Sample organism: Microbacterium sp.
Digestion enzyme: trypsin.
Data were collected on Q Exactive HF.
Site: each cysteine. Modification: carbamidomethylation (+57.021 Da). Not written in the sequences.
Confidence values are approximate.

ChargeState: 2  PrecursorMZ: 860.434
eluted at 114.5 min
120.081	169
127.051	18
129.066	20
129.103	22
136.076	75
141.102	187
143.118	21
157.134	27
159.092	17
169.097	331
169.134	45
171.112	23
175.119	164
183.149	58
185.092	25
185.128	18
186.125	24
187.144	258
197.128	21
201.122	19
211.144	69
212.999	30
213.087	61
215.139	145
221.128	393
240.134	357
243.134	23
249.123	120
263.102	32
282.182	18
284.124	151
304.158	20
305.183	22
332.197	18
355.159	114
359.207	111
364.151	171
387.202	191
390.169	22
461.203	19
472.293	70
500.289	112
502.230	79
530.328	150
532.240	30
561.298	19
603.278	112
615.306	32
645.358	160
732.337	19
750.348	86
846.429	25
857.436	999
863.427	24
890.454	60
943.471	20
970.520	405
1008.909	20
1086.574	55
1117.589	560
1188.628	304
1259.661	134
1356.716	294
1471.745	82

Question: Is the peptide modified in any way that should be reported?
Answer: No.

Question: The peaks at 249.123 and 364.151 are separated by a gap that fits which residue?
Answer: The observed gap, 115.028, agrees with the residue mass of aspartate (D), 115.027.

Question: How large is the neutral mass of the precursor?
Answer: 1718.853 Da, where the mass equals 2 times (m/z − 1.00728).

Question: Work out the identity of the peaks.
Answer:
| m/z | ion |
|---|---|
| 175.12 | y1 +R |
| 304.16 | y2 +E |
| 530.33 | y4 +LL |
| 645.36 | y5 +D |
| 857.44 | y7 +PD |
| 970.52 | y8 +L |
| 1117.59 | y9 +F |
| 1188.63 | y10 +A |
| 1259.66 | y11 +A |
| 1356.72 | y12 +P |
| 1471.75 | y13 +D |
| 249.12 | b2 +TF |
| 364.15 | b3 +D |
| 461.20 | b4 +P |
| 532.24 | b5 +A |
| 603.28 | b6 +A |
| 750.35 | b7 +F |
| 863.43 | b8 +L |
| 732.34 | b7-H2O |
| 221.13 | a2 |
| 141.10 | internal PA-CO |
| 169.10 | internal PA |
| 183.15 | internal LP-CO |
| 185.09 | internal DP-CO |
| 211.14 | internal LP |
| 213.09 | internal DP |
| 215.14 | internal LE-CO |
| 240.13 | internal PAA |
| 243.13 | internal LE |
| 263.10 | internal FD |
| 284.12 | internal DPA |
| 332.20 | internal AFL |
| 355.16 | internal DPAA |
| 387.20 | internal PAAF |
| 500.29 | internal PAAFL |
| 120.08 | immonium F |

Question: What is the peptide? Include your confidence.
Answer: TFDPAAFLPDDLLER
How sure: 99%
Alternatives: n/a

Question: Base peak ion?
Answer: The annotation at m/z 857.436 is y7, which stands for the last 7 residues (PDDLLER), charge 1+.